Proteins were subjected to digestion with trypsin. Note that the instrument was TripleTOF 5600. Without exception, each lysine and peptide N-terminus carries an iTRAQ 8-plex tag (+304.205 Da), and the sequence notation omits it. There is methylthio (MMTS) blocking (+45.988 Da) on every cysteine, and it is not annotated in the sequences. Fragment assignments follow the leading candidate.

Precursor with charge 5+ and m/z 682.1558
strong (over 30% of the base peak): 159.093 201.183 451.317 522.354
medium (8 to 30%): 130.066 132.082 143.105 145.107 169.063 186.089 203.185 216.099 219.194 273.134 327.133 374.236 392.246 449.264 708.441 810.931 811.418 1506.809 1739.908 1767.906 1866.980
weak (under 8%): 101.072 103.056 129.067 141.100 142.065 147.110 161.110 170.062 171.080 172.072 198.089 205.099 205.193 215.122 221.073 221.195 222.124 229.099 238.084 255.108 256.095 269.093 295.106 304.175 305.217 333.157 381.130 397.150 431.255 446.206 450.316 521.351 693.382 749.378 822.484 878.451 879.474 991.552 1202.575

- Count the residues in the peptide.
  26 residues.

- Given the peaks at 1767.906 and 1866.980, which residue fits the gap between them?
  The distance between the peaks is 99.074, which fits the residue mass of valine (V), 99.068.

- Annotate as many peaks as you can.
  451.317: y1 +K
522.354: y2 +A
708.441: y3 +W
822.484: y4 +N
392.246: b1 +S
449.264: b2 +G
693.382: b4 +PF
878.451: b6 +GQ
991.552: b7 +I
1506.809: b11
810.931: b12²⁺ +N
1767.906: b13 +F
1866.980: b14 +V
811.418: y13-H2O²⁺
431.255: b2-H2O
1739.908: a13
129.067: int. GA
172.072: int. GN
186.089: int. GQ
205.099: int. FG
216.099: int. QS
304.175: int. FR
327.133: int. PDN
333.157: int. FGQ
101.072: imm(Q)
159.093: imm(W)

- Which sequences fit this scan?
  * SGPFGQIFRPDNFVFGQSGAGNNWAK (0.99)

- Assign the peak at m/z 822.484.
  Assignment for m/z 822.484: y4, i.e. the last 4 residues (NWAK), charge 1+.

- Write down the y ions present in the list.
  y1, y2, y3 and y4.

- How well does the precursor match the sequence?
  Theoretical m/z = 682.1566, thus error = -1.2 ppm.